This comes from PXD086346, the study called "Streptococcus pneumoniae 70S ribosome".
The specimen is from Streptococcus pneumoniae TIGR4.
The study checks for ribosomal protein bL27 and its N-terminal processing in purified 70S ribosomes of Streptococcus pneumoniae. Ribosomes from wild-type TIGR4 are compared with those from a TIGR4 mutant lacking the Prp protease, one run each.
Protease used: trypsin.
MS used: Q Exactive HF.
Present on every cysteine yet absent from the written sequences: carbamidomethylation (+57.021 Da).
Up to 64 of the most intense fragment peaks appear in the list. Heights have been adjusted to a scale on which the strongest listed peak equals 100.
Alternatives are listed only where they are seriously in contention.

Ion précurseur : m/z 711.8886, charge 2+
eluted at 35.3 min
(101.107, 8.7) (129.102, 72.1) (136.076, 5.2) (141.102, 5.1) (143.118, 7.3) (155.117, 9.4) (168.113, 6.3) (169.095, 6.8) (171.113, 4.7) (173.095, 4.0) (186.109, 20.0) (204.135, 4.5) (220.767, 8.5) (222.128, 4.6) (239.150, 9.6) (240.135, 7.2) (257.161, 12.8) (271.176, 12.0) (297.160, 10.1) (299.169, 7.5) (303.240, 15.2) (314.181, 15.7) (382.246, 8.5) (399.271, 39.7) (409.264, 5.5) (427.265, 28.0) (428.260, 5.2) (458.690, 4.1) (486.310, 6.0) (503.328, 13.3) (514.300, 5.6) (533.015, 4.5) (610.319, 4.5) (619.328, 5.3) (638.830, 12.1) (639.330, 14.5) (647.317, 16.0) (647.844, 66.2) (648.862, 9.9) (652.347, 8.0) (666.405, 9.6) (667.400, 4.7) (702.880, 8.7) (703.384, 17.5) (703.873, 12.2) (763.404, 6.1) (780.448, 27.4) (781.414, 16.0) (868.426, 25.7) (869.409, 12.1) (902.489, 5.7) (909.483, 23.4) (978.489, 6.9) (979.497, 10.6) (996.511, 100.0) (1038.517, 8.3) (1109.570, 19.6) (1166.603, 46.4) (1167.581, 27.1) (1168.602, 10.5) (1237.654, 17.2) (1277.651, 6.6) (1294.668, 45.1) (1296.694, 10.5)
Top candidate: KGAGISENYTVRK
Conf.: firm, 99%
Competing matches: nothing close
PTMs: none
Formula: C61H103N19O20
Intensity explained: 70%
Bond coverage: 10 of 12
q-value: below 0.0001
Organism: Streptococcus pneumoniae
Peaks accounted for: y8 = 996.511, y1-H2O = 129.102, y12++ = 647.844, y10 = 1166.603, y12 = 1294.668, a5 = 399.271, b5 = 427.265, y6 = 780.448, y7 = 909.483, parent-NH3++ = 703.384, y11 = 1237.654, b4 = 314.181, y12-NH3++ = 639.330, y4 = 503.328, b3 = 257.161, b12++ = 638.830, y8-NH3 = 979.497, b4-NH3 = 297.160, y5 = 666.405, b3-H2O = 239.150, a1 = 101.107, parent-H2O++ = 702.880, int(GAGI) = 299.169, int(GI-CO) = 143.118, b3-NH3 = 240.135, y8-H2O = 978.489, b2-NH3 = 169.095, y12-NH3 = 1277.651, b2-H2O = 168.113, y6-NH3 = 763.404, y4-NH3 = 486.310, b6 = 514.300, y11++ = 619.328, Y immonium = 136.076, int(GI) = 171.113, y11-H2O++ = 610.319